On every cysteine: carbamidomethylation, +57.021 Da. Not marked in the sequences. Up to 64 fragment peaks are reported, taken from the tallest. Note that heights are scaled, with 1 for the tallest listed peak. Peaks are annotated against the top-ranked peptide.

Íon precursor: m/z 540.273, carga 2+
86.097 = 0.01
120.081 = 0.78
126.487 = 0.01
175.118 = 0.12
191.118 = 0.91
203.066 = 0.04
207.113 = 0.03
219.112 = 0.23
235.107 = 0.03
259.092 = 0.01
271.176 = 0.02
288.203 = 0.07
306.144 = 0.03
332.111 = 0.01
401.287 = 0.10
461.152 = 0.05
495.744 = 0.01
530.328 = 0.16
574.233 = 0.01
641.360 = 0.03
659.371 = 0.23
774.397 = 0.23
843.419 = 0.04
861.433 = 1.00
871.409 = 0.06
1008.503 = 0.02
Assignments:
* 86.097 = immonium L/I
* 120.081 = immonium F
* 175.118 = y1
* 191.118 = a2
* 203.066 = internal SD
* 207.113 = internal FS-CO
* 219.112 = b2
* 235.107 = internal FS
* 259.092 = internal EE
* 271.176 = y2-NH3
* 288.203 = y2
* 306.144 = b3
* 332.111 = internal SDE
* 401.287 = y3
* 461.152 = internal SDEE
* 495.744 = y8-H2O²⁺
* 530.328 = y4
* 641.360 = y5-H2O
* 659.371 = y5
* 774.397 = y6
* 843.419 = y7-H2O
* 861.433 = y7
* 1008.503 = y8
Rank 1: AFSDEEIIR, 0.99
PTMs: none | Formula: C47H74N12O17 | Theoretical neutral mass: 1078.5295 Da | Bond coverage: 8 of 8 | Protein match: HMA domain-containing protein (SMACR_08246, A0A8S8ZQ87) | Organism: Sordaria macrospora | Observed mass: 1078.531 Da | Order not fixed by the main ion series: none

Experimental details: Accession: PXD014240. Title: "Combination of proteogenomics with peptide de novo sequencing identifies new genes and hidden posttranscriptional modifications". Source organism: Sordaria macrospora. Recorded for this sample: strain: R19027 (wild type); genotype: wild type; genome: PRJNA391581; material: mycelium; time: 7 days; medium: BMM liquid medium; method: trypsin digestion, pH 8. Proteins were digested with trypsin.